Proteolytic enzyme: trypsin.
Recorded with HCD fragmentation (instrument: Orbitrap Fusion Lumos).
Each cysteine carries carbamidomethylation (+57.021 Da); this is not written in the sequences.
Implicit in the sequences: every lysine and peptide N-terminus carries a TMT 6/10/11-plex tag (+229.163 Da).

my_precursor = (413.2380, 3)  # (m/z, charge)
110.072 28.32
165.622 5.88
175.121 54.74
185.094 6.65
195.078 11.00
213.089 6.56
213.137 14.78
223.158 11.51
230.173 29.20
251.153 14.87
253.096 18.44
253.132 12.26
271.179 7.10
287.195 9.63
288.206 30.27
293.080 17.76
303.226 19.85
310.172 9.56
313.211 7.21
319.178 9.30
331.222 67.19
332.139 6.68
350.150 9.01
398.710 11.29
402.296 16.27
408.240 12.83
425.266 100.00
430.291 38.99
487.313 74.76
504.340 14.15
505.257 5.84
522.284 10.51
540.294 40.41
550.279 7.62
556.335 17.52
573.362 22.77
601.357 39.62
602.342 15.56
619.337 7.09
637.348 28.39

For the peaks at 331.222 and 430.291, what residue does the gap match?
It works out to 99.069, which fits valine (V) (residue mass 99.068).

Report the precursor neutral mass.
Multiplying (m/z − 1.00728) by 3 gives a neutral mass of 1236.692 Da.

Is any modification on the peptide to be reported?
No.

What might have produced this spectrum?
TVGNPDHLR, 99%

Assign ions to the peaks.
- y1, 175.121
- y2, 288.206
- y3, 425.266
- y3²⁺, 213.137
- y4, 540.294
- y5, 637.348
- y5²⁺, 319.178
- b1, 331.222
- b2, 430.291
- b3, 487.313
- b4, 601.357
- y2-NH3, 271.179
- y3-NH3, 408.240
- y4-H2O, 522.284
- y5-H2O, 619.337
- y5-H2O²⁺, 310.172
- a1, 303.226
- a2, 402.296
- a4, 573.362
- int. PD-CO, 185.094
- int. PD, 213.089
- int. HL-CO, 223.158
- int. HL, 251.153
- int. DH, 253.096
- int. PDH, 350.150
- immonium H, 110.072
- whole tag, 230.173

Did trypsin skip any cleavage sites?
Zero.

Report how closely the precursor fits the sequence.
Using the theoretical m/z of 413.2332, one obtains an error of +11.6 ppm.